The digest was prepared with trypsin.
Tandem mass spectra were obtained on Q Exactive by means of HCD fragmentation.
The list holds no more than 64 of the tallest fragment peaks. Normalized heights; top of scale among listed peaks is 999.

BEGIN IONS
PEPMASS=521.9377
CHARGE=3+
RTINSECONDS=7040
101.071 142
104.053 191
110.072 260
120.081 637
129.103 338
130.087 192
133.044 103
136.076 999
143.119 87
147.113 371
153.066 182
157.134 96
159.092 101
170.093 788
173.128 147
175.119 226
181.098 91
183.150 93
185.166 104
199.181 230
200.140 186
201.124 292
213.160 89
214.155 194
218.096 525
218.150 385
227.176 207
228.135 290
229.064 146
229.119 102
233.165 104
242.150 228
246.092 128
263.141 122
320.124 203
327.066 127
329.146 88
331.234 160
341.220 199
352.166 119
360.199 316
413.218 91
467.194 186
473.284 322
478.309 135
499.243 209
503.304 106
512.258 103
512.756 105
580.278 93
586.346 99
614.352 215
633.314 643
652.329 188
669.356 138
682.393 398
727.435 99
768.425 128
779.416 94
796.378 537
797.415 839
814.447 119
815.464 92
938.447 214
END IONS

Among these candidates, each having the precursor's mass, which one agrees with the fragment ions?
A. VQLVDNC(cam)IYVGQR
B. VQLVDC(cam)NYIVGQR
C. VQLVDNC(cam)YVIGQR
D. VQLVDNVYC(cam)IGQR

Choice D (VQLVDNVYC(cam)IGQR). The matched b and y ions number 5 for A, 4 for B, 6 for C and 9 for D.

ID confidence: 99%
Assignments: 175.119 -> y1 +R, 360.199 -> y3 +GQ, 473.284 -> y4 +I, 633.314 -> y5 +C(cam), 796.378 -> y6 +Y, 228.135 -> b2 +VQ, 341.220 -> b3 +L, 669.356 -> b6 +VDN, 768.425 -> b7 +V, 652.329 -> b6-NH3, 200.140 -> a2, 329.146 -> internal VDN, 101.071 -> Q immonium, 133.044 -> C(cam) immonium, 136.076 -> Y immonium